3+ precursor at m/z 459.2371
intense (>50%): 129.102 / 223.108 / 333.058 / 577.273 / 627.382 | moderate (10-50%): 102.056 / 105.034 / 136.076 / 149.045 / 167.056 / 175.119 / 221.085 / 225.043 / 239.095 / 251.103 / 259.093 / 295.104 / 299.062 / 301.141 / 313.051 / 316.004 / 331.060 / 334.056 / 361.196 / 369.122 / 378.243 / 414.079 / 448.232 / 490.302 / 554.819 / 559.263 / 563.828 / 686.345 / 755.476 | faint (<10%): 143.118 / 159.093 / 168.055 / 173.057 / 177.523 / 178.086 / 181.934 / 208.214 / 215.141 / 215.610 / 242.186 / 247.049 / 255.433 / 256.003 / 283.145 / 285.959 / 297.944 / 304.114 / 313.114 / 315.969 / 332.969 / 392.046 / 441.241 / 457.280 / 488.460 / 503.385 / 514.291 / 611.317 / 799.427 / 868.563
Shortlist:
1) KQSLGDGLESWR: 99%
Mods: none; Monoisotopic mass: 1374.6892 Da; Mass error: +0.2 ppm; Bond coverage: 7 of 11; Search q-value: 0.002; Neutral mass: 1374.689 Da
Fragment assignments: y1+ +R = 175.119, y2+ +W = 361.196, y3+ +S = 448.232, y4+ +E = 577.273, b4+ = 457.280, b5+ +G = 514.291, b7+ +DG = 686.345, b8+ +L = 799.427, y3-H2O++ = 215.610, y4-H2O+ = 559.263, b6-H2O+ = 611.317, E immonium = 102.056, W immonium = 159.093

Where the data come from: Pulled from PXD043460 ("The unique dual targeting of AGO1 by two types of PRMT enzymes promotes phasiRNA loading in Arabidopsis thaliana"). Taxon: Arabidopsis thaliana. SDS-PAGE band excised, reduced (DTT), alkylated (iodoacetamide), in-gel trypsin digest; nanoLC C18 (Easy-nLC 1000) coupled to Q Exactive Plus, positive mode, DDA top10 HCD. Cleaved with trypsin.